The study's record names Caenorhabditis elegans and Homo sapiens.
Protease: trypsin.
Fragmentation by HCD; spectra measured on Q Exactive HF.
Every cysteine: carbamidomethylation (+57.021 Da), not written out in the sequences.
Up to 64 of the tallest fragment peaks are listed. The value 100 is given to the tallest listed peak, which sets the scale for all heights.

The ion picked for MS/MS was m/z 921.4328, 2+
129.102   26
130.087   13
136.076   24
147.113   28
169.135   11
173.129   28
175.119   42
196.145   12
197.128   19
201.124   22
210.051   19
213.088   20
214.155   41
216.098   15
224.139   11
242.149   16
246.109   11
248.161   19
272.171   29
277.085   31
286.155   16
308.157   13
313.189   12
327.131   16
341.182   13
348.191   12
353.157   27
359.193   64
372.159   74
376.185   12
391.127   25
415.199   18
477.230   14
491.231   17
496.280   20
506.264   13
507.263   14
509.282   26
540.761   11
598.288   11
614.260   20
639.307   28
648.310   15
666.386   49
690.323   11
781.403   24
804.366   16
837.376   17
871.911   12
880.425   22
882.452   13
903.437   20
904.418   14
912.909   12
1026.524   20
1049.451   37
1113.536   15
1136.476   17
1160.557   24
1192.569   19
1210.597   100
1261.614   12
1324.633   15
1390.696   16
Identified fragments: {"y1-H2O": 129.102, "y1-NH3": 130.087, "y1": 147.113, "a2": 214.155, "b2-H2O": 224.139, "b2": 242.149, "int(GST)": 246.109, "y2": 248.161, "b3-NH3": 372.159, "int(M(ox)EN)": 391.127, "y4": 496.280, "b5-H2O": 614.260, "y6": 666.386, "y7": 781.403, "y8": 882.452, "parent-NH3++": 912.909, "y10": 1026.524, "y11": 1113.536, "y12-H2O": 1192.569, "y12": 1210.597, "y13": 1324.633}
Best hit: QIM(ox)ENPSGSTN(deam)GLTFTK
Reliability: 0.99
Other possibilities: -
Theoretical neutral mass: 1840.8513 Da
From protein: ER membrane protein complex subunit 1 (emc-1, H2L0C0)
Location: 74-90